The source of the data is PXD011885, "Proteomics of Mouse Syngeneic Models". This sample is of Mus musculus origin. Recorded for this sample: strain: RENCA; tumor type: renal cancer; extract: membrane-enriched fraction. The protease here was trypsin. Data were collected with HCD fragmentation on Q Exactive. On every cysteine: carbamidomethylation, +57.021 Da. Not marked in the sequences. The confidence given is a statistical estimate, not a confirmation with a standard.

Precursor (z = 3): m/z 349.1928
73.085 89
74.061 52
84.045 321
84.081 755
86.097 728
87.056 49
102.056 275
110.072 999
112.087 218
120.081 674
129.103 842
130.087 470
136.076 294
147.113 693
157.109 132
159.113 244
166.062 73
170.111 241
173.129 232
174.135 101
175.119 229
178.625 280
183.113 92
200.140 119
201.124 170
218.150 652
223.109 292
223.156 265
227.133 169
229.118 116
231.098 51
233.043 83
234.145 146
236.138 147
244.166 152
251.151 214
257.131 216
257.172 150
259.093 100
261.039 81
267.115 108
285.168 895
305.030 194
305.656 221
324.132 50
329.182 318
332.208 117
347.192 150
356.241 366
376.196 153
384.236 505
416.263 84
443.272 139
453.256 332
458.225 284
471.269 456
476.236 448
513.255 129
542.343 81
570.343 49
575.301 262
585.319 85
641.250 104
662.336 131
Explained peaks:
  147.113 y(1)
  74.061 y(1)++
  218.150 y(2)
  347.192 y(3)
  476.236 y(4)
  575.301 y(5)
  662.336 y(6)
  285.168 b(2)
  384.236 b(3)
  471.269 b(4)
  236.138 b(4)++
  570.343 b(5)
  129.103 y(1)-H2O
  130.087 y(1)-NH3
  200.140 y(2)-H2O
  201.124 y(2)-NH3
  329.182 y(3)-H2O
  458.225 y(4)-H2O
  453.256 b(4)-H2O
  227.133 b(4)-H2O++
  257.172 a(2)
  356.241 a(3)
  443.272 a(4)
  542.343 a(5)
  84.045 imm(E-H2O)
  84.081 imm(K-NH3)
  102.056 imm(E)
  112.087 imm(R-NH3)
Leading candidate: RQVSVEEAK (confidence 99%)
PTMs: none; Monoisotopic mass: 1044.5564 Da; Precursor mass error: +0.2 ppm; Bonds covered: 7 of 8; Species: Mus musculus; Measured neutral mass: 1044.557 Da